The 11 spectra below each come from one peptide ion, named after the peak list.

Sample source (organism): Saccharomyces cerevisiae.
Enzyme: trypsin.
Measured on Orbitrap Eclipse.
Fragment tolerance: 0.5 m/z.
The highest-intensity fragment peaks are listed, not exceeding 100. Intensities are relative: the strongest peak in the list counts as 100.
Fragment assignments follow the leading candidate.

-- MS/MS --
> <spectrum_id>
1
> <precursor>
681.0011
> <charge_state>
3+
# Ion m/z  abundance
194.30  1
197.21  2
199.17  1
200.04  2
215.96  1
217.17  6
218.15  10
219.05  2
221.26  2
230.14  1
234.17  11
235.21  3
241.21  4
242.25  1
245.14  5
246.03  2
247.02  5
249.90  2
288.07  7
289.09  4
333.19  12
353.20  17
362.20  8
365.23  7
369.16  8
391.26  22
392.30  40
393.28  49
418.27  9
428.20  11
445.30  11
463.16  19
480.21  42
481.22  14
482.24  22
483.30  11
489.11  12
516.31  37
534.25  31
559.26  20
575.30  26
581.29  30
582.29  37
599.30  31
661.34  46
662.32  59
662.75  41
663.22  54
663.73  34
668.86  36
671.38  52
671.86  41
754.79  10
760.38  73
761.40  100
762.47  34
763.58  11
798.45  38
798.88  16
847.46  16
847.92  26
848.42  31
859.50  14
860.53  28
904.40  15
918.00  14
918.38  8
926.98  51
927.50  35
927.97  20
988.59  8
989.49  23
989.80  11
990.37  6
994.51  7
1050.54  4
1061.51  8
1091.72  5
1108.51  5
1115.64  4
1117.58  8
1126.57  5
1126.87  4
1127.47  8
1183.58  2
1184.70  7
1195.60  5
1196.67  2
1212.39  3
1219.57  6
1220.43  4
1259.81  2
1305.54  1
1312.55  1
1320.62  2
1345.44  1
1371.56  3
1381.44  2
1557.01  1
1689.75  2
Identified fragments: 234.17 -> y2+ | 418.27 -> y4+ | 661.34 -> y6+ | 760.38 -> y7+ | 847.46 -> y8+ | 489.11 -> y9++ | 798.45 -> y14++ | 599.30 -> y16+++ | 926.98 -> y17++ | 662.32 -> y18+++ | 575.30 -> b6+ | 754.79 -> b14++ | 904.40 -> b17++ | 217.17 -> y2-NH3+ | 918.00 -> y17-H2O++ | 428.20 -> b5-H2O+ | 218.15 -> a3+ | 847.92 -> b16++ or y15++
Sequence: GMGTVEFTKNESVQDAISK
Estimated confidence: very strong, 99%
Other candidates: none in contention

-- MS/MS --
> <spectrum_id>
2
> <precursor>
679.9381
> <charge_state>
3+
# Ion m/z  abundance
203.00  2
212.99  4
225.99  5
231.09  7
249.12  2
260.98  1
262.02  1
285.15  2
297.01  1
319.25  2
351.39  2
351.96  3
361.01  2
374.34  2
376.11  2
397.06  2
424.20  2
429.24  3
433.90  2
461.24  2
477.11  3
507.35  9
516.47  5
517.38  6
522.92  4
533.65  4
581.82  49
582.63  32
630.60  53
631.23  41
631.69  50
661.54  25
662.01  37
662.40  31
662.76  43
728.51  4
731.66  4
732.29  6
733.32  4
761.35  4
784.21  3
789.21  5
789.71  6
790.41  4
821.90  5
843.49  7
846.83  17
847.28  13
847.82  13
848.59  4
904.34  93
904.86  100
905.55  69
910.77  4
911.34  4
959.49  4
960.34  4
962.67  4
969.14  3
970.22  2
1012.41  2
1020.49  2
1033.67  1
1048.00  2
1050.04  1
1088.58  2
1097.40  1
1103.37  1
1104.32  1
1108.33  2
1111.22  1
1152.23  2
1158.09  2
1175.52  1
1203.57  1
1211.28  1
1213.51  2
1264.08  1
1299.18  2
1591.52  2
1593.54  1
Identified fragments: 789.21 -> y14++ | 846.83 -> y15++ | 904.34 -> y16++ | 969.14 -> y17++ | 231.09 -> b2+ | 461.24 -> b4+ | 910.77 -> b16++ | 212.99 -> b2-H2O+ | 630.60 -> b11-H2O++
Sequence: TEDDDEDEEAEKQNGDAK
Estimated confidence: strong, 90%
Other candidates: none in contention

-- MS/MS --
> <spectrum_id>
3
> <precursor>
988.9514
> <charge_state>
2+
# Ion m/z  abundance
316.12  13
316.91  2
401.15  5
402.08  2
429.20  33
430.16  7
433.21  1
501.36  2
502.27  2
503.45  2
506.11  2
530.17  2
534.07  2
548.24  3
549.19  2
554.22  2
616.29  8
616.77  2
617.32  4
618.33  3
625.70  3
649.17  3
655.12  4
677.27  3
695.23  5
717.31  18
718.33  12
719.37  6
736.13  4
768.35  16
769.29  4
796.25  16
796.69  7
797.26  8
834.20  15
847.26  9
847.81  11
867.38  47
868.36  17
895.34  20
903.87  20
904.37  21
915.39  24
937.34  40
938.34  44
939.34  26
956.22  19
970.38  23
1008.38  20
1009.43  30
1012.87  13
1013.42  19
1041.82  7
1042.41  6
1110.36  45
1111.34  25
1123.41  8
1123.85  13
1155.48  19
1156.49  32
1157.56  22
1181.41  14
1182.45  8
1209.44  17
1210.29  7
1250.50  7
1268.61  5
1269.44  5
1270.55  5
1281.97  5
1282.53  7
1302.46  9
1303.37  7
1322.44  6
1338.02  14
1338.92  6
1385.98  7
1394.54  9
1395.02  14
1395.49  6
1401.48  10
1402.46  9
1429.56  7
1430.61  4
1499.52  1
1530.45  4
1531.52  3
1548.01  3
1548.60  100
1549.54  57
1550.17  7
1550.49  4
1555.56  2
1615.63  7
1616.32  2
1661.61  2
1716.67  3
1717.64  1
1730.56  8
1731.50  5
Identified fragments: 433.21 -> y4+ | 548.24 -> y5+ | 695.23 -> y6+ | 796.25 -> y7+ | 1110.36 -> y10+ | 1209.44 -> y11+ | 1322.44 -> y12+ | 1548.60 -> y14+ | 316.12 -> b3+ | 429.20 -> b4+ | 655.12 -> b6+ | 768.35 -> b7+ | 867.38 -> b8+ | 1181.41 -> b11+ | 1282.53 -> b12+ | 1429.56 -> b13+ | 1615.63 -> b15+ | 1730.56 -> b16+ | 530.17 -> y5-H2O+ | 677.27 -> y6-H2O+ | 401.15 -> a4+ | 430.16 -> b4+ iso1 | 549.19 -> y5+ iso1 | 769.29 -> b7+ iso1 | 868.36 -> b8+ iso1 | 1111.34 -> y10+ iso1 | 1182.45 -> b11+ iso1 | 1210.29 -> y11+ iso1 | 1430.61 -> b13+ iso1 | 1549.54 -> y14+ iso1 | 1731.50 -> b16+ iso1
Sequence: DEAIPELVEGQTFDADVE
Estimated confidence: very strong, 99%
Other candidates: none in contention

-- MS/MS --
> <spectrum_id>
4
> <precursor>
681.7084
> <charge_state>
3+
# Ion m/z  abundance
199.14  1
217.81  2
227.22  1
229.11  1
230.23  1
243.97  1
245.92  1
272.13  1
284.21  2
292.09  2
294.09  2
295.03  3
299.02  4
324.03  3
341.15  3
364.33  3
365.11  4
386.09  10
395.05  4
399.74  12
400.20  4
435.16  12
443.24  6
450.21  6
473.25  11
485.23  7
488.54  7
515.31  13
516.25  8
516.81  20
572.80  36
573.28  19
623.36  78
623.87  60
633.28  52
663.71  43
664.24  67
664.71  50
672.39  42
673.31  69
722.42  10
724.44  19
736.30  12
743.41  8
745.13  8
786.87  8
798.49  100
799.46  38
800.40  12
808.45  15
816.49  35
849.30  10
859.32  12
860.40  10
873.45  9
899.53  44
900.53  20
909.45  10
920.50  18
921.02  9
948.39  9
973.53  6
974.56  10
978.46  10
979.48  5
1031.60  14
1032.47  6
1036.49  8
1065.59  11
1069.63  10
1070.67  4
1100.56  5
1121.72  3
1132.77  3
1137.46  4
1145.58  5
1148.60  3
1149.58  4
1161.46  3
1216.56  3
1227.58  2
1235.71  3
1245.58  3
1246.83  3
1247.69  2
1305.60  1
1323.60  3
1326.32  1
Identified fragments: 798.49 -> y8+ | 399.74 -> y8++ | 899.53 -> y9+ | 1069.63 -> y11+ | 808.45 -> y16++ | 974.56 -> b9+ | 1031.60 -> b10+ | 572.80 -> b11++ | 1245.58 -> b12+ | 623.36 -> b12++ | 722.42 -> b14++ | 920.50 -> b18++ | 485.23 -> y5-H2O+ | 284.21 -> b3-NH3+ | 673.31 -> b6-H2O+ | 799.46 -> y8+ iso1 | 1032.47 -> b10+ iso1 | 1070.67 -> y11+ iso1
Sequence: ENGKYVLVAGITPTPLGEGK
Estimated confidence: strong, 90%
Other candidates: none in contention

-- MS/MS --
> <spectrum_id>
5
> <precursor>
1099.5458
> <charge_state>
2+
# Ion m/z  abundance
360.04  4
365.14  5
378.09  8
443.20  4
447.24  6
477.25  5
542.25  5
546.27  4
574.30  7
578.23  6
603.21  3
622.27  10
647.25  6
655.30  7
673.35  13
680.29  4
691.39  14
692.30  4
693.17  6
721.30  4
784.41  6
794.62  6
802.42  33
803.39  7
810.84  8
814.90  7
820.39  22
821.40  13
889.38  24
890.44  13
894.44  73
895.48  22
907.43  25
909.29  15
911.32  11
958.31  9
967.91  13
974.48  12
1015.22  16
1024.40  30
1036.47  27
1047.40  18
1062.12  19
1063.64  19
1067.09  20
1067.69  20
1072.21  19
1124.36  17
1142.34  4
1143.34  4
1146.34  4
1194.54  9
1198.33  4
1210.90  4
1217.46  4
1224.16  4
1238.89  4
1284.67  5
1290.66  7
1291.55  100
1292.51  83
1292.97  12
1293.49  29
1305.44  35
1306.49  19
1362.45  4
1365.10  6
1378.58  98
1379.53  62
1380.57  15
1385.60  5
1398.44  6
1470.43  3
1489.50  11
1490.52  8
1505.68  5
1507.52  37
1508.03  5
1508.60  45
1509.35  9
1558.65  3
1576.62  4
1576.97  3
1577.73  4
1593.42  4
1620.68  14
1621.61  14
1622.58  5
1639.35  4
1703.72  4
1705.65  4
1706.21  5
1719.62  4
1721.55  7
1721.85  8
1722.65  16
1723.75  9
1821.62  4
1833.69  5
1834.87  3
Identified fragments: 907.43 -> y7+ | 1036.47 -> y8+ | 655.30 -> y10++ | 1508.60 -> y12+ | 974.48 -> y16++ | 365.14 -> b3+ | 889.38 -> b8+ | 1291.55 -> b11+ | 1292.51 -> b11+ iso1
Sequence: SYNPNNKAWSELINKEYK
Estimated confidence: strong, 95%
Other candidates: none in contention

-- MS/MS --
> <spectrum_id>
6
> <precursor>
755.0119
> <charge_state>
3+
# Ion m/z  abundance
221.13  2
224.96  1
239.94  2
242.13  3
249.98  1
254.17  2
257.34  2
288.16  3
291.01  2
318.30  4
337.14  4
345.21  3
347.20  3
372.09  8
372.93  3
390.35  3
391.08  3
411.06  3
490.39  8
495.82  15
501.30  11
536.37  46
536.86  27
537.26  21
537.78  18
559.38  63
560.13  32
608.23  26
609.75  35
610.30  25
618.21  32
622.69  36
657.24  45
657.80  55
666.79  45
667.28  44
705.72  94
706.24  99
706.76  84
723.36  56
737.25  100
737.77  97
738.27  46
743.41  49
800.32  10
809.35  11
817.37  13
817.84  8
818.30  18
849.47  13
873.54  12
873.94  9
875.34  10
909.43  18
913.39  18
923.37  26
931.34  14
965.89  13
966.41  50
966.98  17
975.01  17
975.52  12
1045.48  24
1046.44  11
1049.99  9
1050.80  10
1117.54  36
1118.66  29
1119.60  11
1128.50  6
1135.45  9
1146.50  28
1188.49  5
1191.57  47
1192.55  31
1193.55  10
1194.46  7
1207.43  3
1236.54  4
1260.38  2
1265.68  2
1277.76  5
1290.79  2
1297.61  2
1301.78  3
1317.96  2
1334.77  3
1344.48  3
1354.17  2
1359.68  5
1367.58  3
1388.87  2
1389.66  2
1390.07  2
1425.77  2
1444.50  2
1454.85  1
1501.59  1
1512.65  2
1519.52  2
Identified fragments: 345.21 -> y3+ | 618.21 -> y6+ | 1117.54 -> y11+ | 559.38 -> y11++ | 609.75 -> y12++ | 666.79 -> y13++ | 723.36 -> y14++ | 817.37 -> y16++ | 975.01 -> y19++ | 372.09 -> b4+ | 501.30 -> b5+ | 818.30 -> b8+ | 931.34 -> b9+ | 1045.48 -> b10+ | 1146.50 -> b11+ | 622.69 -> b12++ | 1344.48 -> b13+ | 800.32 -> b8-H2O+ | 913.39 -> b9-H2O+ | 1128.50 -> b11-H2O+ | 1049.99 -> b21-H2O++ | 372.93 -> b4+ iso1 | 1046.44 -> b10+ iso1 | 1118.66 -> y11+ iso1
Sequence: DAQGEESTINTPTGDESGEVVK
Estimated confidence: very strong, 99%
Other candidates: none in contention

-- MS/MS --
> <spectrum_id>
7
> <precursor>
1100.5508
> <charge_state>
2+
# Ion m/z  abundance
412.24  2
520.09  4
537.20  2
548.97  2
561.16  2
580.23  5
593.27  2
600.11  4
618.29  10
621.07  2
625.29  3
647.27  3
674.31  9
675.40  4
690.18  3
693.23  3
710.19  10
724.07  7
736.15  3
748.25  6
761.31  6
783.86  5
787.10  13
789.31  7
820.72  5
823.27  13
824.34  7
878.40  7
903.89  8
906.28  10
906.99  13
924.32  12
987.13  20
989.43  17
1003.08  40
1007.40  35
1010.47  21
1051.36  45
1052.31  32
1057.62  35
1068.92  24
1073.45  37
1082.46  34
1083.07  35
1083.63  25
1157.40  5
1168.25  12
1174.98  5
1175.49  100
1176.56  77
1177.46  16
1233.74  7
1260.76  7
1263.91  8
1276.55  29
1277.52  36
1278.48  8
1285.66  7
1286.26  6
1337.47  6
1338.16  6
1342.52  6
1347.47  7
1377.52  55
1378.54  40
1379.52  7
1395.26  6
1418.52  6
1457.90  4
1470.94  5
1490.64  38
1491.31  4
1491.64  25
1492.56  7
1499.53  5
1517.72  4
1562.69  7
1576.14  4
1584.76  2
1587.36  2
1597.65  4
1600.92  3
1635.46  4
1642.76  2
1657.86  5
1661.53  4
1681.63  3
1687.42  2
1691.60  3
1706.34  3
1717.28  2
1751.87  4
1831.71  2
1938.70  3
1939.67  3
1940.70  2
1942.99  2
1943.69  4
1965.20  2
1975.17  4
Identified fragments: 618.29 -> y5+ | 878.40 -> y7+ | 1007.40 -> y8+ | 1175.49 -> y10+ | 1276.55 -> y11+ | 1377.52 -> y12+ | 1490.64 -> y13+ | 903.89 -> y17++ | 1051.36 -> y19++ | 710.19 -> b7+ | 823.27 -> b8+ | 924.32 -> b9+ | 1938.70 -> b18+ | 600.11 -> y5-H2O+ | 989.43 -> y8-H2O+ | 1157.40 -> y10-H2O+ | 520.09 -> b5-H2O+ | 621.07 -> b6-H2O+ | 906.28 -> b9-H2O+ | 824.34 -> b8+ iso1 | 1176.56 -> y10+ iso1 | 1378.54 -> y12+ iso1 | 1939.67 -> b18+ iso1
Sequence: VMYGSTAITTPAEFLNEISR
Estimated confidence: very strong, 99%
Other candidates: none in contention

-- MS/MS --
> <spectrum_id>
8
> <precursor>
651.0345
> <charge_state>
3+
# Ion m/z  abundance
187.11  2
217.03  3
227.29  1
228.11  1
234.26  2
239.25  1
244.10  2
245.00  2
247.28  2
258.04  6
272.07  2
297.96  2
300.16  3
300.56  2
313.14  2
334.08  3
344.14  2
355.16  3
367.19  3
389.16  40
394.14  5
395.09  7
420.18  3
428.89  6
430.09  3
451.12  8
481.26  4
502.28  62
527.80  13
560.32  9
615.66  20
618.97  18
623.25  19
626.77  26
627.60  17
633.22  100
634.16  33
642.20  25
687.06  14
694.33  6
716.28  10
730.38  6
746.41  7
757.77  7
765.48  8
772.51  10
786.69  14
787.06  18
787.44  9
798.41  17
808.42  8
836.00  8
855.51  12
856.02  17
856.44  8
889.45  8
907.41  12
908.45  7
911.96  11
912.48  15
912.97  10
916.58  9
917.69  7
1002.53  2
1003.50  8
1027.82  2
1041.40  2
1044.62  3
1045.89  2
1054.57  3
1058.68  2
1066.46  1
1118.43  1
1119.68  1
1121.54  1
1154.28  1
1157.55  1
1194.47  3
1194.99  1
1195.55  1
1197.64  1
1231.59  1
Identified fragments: 808.42 -> y6+ | 907.41 -> y7+ | 716.28 -> y12++ | 798.41 -> y13++ | 855.51 -> y14++ | 912.48 -> y15++ | 916.58 -> b8+ | 1044.62 -> b9+ | 694.33 -> b12++ | 502.28 -> b4-H2O+ | 889.45 -> y7-H2O+ or b15++ | 908.45 -> y7+ iso1
Sequence: KLDYVLALKVEDFLER
Estimated confidence: very strong, 99%
Other candidates: none in contention

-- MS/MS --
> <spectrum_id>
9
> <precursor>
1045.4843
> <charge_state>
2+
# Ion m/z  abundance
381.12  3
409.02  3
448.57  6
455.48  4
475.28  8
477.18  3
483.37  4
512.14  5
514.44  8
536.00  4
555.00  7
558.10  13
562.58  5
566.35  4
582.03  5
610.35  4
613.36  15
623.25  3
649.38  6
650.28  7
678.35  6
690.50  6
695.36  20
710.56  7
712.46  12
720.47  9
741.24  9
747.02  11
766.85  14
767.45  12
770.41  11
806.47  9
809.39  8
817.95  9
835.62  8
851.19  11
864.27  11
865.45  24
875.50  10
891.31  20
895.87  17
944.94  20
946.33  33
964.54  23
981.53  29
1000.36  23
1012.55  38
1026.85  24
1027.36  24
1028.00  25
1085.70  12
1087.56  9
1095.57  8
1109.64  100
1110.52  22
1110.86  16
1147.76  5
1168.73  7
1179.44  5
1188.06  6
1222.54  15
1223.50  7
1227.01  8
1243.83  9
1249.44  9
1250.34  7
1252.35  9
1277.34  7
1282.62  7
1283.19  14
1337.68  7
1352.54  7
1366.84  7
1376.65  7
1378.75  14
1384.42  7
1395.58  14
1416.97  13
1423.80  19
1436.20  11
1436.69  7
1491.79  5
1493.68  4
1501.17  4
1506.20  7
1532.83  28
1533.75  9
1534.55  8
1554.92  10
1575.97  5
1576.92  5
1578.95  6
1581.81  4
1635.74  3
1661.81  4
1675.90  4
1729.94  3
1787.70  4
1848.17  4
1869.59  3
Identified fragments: 475.28 -> y5+ | 695.36 -> y7+ | 865.45 -> y9+ | 1012.55 -> y10+ | 1109.64 -> y11+ | 1222.54 -> y12+ | 1423.80 -> y14+ | 712.46 -> y14++ | 1554.92 -> y15+ | 981.53 -> b10+ | 1282.62 -> b13+ | 1395.58 -> b14+ | 1787.70 -> b18+ | 678.35 -> y7-NH3+ | 649.38 -> b7-H2O+ | 650.28 -> b7-NH3+ | 1110.52 -> y11+ iso1 | 1223.50 -> y12+ iso1
Sequence: GGGSNYMSNLPFGLGYGDVGK
Estimated confidence: very strong, 99%
Other candidates: none in contention

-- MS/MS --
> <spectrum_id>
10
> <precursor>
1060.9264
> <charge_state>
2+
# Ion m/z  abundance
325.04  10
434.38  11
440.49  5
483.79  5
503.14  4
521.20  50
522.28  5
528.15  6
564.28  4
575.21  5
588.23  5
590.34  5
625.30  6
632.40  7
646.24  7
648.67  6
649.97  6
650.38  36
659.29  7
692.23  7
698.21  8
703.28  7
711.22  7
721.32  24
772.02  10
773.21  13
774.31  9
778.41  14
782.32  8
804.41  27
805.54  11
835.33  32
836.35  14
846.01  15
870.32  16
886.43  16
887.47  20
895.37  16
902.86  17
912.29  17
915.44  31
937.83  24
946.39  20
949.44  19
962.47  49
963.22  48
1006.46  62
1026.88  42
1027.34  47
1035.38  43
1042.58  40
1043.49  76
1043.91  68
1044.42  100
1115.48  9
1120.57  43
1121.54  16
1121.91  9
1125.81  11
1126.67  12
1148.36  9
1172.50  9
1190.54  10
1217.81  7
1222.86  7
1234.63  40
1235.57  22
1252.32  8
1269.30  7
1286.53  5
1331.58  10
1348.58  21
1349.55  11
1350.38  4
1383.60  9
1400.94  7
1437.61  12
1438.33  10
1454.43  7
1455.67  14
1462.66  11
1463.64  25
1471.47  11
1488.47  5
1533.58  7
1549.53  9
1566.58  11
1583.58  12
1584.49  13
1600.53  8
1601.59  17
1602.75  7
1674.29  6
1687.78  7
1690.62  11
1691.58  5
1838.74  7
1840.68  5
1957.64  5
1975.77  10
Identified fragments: 434.38 -> y4+ | 521.20 -> y5+ | 650.38 -> y6+ | 721.32 -> y7+ | 835.33 -> y8+ | 949.44 -> y9+ | 1006.46 -> y10+ | 1120.57 -> y11+ | 1234.63 -> y12+ | 1348.58 -> y13+ | 1462.66 -> y14+ | 1690.62 -> y16+ | 846.01 -> y16++ | 902.86 -> y17++ | 946.39 -> y18++ | 659.29 -> b6+ | 773.21 -> b7+ | 887.47 -> b8+ | 1115.48 -> b10+ | 1172.50 -> b11+ | 1286.53 -> b12+ | 1471.47 -> b14+ | 1600.53 -> b15+ | 1687.78 -> b16+ | 503.14 -> y5-H2O+ | 632.40 -> y6-H2O+ | 703.28 -> y7-H2O+ | 1331.58 -> y13-NH3+ | 528.15 -> b5-NH3+ | 870.32 -> b8-NH3+ | 1383.60 -> b13-NH3+ | 1454.43 -> b14-NH3+ | 1583.58 -> b15-NH3+ | 1957.64 -> b19-NH3+ | 522.28 -> y5+ iso1 | 836.35 -> y8+ iso1 | 1121.54 -> y11+ iso1 | 1235.57 -> y12+ iso1 | 1349.55 -> y13+ iso1 | 1584.49 -> b15-NH3+ iso1 | 1691.58 -> y16+ iso1
Sequence: NDSNNNNNNNGNNAESGETK
Estimated confidence: very strong, 99%
Other candidates: none in contention

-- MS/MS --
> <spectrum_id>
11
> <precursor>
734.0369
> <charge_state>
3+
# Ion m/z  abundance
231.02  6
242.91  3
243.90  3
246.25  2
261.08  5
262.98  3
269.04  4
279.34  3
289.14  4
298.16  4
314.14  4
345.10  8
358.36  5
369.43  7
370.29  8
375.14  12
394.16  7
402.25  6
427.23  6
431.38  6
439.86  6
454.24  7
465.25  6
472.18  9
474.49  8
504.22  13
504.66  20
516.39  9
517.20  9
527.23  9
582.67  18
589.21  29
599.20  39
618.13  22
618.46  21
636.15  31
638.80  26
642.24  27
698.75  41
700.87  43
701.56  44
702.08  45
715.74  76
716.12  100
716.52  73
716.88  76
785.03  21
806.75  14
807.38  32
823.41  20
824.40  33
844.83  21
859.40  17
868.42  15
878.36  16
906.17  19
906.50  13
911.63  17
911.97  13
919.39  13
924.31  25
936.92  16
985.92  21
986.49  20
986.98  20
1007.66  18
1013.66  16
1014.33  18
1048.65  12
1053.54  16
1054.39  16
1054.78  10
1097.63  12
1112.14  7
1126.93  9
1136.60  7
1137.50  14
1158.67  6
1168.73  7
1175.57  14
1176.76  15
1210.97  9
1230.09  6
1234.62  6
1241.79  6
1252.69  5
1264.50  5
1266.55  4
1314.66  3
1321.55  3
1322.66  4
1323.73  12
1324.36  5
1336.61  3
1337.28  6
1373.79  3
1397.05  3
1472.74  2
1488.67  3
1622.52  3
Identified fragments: 375.14 -> y3+ | 504.22 -> y4+ | 618.13 -> y5+ | 878.36 -> y7+ | 439.86 -> y7++ | 1007.66 -> y8+ | 1175.57 -> y10+ | 638.80 -> y11++ | 985.92 -> y18++ | 231.02 -> b2+ | 394.16 -> b3+ | 823.41 -> b8+ | 924.31 -> b9+ | 1322.66 -> b13+ | 1013.66 -> b19++ | 1472.74 -> y13-H2O+ | 906.50 -> b9-H2O+
Sequence: VMYGSTAITTPAEFLNEISR
Estimated confidence: strong, 90%
Other candidates: none in contention